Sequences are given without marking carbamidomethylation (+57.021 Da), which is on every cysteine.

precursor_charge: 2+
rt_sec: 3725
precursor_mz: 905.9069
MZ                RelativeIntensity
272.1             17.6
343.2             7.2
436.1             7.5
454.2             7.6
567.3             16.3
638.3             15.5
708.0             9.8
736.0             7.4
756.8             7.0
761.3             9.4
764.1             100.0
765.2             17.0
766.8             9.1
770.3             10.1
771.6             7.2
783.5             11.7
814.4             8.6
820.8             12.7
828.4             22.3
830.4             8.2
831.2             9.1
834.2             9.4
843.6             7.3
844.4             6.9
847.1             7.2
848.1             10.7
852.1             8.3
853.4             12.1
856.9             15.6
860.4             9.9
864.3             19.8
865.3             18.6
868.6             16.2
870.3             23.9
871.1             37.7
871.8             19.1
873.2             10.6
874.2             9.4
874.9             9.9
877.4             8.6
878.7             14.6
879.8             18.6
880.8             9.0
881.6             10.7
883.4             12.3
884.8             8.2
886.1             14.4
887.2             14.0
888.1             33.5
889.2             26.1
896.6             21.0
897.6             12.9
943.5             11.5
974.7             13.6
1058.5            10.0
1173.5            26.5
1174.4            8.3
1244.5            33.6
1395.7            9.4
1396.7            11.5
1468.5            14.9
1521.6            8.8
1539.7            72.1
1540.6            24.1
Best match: [-17.0265]-QAASLLADDDPSDDAAPR
Assignment confidence: 0.99
Formula: C74H115N21O32 | Monoisotopic mass: 1809.8017 Da | Share of listed intensity explained: 28% | Cleavages seen: 9 of 17 | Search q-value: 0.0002 | Order not fixed by the main ion series: Q1-S4, P11-A15, P17-R18
Peaks accounted for:
y2+	272.1
y3+	343.2
b5-H2O+	436.1
b5+	454.2
b6+	567.3
b7+	638.3
y14++	736.0
y8+	828.4
y9+	943.5
y10+	1058.5
y11+	1173.5
y11+ iso1	1174.4
y12+	1244.5
b15+	1468.5
b16-H2O+	1521.6
b16+	1539.7

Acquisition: Digestion was done with trypsin. Fragmentation | CID. MS2 resolution: low (0.5 m/z tolerance).